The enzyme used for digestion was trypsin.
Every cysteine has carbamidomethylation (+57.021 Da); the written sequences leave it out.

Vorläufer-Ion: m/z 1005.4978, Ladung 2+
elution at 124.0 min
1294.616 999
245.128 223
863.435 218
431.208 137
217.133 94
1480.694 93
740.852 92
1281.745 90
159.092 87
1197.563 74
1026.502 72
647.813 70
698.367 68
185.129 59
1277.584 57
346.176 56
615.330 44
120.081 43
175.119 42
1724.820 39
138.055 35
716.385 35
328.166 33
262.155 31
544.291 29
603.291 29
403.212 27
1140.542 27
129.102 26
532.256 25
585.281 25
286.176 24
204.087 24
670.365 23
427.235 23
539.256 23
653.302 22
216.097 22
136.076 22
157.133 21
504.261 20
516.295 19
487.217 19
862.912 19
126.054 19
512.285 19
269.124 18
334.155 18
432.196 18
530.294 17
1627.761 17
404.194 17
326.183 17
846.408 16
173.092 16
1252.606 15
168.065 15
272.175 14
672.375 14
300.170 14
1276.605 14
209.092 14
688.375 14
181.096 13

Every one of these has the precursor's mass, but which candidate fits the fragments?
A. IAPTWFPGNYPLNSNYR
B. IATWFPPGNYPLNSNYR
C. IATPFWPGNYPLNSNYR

Answer C: IATPFWPGNYPLNSNYR.

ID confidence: secure
Peaks accounted for:
y1+ 175.12
y4+ 539.26
y5+ 653.30
y7+ 863.44
y8+ 1026.50
y9+ 1140.54
y10+ 1197.56
y11+ 1294.62
y11++ 647.81
y12+ 1480.69
y12++ 740.85
y13+ 1627.76
y14+ 1724.82
y14++ 862.91
b2+ 185.13
b3+ 286.18
b5+ 530.29
y7-NH3+ 846.41
y11-H2O+ 1276.61
y11-NH3+ 1277.58
b5-H2O+ 512.29
b6-H2O+ 698.37
a2+ 157.13
internal AT 173.09
internal PF-CO 217.13
internal PF 245.13
internal PGN 269.12
internal TPF-H2O 328.17
internal FW 334.16
internal TPF 346.18
internal PFW 431.21
internal TPFW 532.26
internal PFWPG 585.28
Imm-F 120.08
Imm-Y 136.08
Imm-W 159.09